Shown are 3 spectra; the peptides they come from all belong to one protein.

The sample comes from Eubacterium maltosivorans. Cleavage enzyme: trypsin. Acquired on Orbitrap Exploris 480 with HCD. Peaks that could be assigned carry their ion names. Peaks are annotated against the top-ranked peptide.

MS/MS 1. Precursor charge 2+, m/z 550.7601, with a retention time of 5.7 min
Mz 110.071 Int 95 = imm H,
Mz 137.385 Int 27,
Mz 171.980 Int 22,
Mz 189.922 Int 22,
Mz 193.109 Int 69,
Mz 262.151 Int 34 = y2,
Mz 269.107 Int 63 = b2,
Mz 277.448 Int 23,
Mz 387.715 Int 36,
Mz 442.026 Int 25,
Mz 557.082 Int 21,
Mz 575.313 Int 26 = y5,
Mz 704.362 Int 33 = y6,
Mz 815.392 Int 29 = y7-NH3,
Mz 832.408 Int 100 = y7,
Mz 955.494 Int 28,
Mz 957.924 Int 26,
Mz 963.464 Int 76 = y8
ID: HMQEAIESR
Confidence in the match: almost certain

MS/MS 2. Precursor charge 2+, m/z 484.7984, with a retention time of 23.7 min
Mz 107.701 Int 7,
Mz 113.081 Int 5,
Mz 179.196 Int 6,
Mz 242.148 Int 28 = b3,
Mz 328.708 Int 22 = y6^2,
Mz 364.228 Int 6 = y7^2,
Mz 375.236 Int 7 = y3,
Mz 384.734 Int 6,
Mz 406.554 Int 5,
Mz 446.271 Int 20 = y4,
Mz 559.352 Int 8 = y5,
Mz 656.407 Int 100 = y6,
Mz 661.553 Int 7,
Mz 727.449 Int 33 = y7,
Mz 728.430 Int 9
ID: AGIAPLALSR
Confidence in the match: almost certain

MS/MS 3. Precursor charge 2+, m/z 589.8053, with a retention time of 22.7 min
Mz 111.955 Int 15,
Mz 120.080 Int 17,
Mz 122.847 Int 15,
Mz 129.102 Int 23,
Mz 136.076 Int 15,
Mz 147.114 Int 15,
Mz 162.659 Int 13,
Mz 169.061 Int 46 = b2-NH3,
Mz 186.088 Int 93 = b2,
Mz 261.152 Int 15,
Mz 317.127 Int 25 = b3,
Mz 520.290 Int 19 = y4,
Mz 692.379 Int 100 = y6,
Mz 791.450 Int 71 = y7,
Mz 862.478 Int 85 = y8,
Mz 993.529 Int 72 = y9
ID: GQMAVTALTMR
Confidence in the match: almost certain

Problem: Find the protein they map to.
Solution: Gfo/Idh/MocA family oxidoreductase (CPZ25_003005, A0A4P9C6W1).

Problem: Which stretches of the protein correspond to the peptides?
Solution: GQMAVTALTMR (220-230), HMQEAIESR (285-293), AGIAPLALSR (294-303).

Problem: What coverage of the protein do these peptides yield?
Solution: 30 of 323 residues (9%).